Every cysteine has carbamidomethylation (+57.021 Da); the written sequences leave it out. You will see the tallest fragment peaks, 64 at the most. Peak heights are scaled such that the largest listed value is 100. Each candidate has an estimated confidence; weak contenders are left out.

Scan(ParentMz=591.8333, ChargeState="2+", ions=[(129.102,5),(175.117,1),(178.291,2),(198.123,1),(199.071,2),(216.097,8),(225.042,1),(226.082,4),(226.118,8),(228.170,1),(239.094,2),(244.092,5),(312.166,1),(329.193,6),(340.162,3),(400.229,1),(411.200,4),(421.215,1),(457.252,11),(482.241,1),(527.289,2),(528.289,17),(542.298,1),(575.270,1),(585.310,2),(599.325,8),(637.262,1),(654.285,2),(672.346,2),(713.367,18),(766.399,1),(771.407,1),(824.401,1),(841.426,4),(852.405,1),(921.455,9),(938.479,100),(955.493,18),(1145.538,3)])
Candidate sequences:
1) VKPSVSPANQR: confident, 99%
Intensity explained: 12% | Bond coverage: 6 of 10 | Protein match: Cyclic AMP-dependent transcription factor ATF-6 alpha (Atf6, F6VAN0) | Position in protein: 392-402 | Organism: Mus musculus
Peak annotations:
175.117,y1
585.310,y5
672.346,y6
771.407,y7
955.493,y9
542.298,y10++
228.170,b2
421.215,y8-NH3++
411.200,int PANQ

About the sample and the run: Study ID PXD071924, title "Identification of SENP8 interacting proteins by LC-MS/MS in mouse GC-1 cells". Organism(s): Mus musculus. Sample conditions: strain: GC-1 spermatogonial cell line; material: cell lysate; genotype: Flag-SENP8 overexpression; extract: anti-Flag immunoprecipitation, in-gel digest. Peptides were produced with trypsin as the protease. The mass spectrometer was Orbitrap Fusion Lumos. Fragments with a clear isotope pattern were recalculated as singly charged ions.